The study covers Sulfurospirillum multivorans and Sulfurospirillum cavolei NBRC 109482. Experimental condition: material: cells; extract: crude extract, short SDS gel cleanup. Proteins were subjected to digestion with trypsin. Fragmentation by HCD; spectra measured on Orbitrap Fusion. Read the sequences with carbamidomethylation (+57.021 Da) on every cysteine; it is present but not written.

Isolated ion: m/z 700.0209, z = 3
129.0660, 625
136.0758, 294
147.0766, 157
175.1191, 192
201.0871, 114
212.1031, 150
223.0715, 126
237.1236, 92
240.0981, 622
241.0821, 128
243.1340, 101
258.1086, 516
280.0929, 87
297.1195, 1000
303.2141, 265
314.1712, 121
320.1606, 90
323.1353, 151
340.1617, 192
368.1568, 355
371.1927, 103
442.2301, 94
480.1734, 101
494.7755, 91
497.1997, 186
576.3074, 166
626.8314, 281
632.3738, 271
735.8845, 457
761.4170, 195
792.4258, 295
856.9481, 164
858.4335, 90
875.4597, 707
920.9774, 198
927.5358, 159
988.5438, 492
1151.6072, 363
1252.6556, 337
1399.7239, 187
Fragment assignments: [(175.12, "y1"), (303.21, "y2"), (632.37, "y5"), (761.42, "y6"), (875.46, "y7"), (988.54, "y8"), (494.78, "y8^2+"), (1151.61, "y9"), (576.31, "y9^2+"), (1252.66, "y10"), (626.83, "y10^2+"), (1399.72, "y11"), (735.88, "y12^2+"), (792.43, "y13^2+"), (856.95, "y14^2+"), (920.98, "y16^2+"), (258.11, "b2"), (858.43, "y7-17"), (240.10, "b2-18"), (241.08, "b2-17"), (297.12, "b3-18"), (368.16, "b4-18"), (497.20, "b5-18"), (129.07, "internal-GA"), (201.09, "internal-AE"), (243.13, "internal-EL"), (314.17, "internal-AEL"), (320.16, "internal-AFT"), (371.19, "internal-GAEL"), (136.08, "immonium Y")]
Best hit: EQGAELAFTYLNESLEKR
Estimated probability: 99%
PTMs: none
Precursor mass error: +1.4 ppm
Matched intensity: 87%
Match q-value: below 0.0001
Measured neutral mass: 2097.041 Da
Order taken from the database: E1-Q2, G3-A4, S14-E16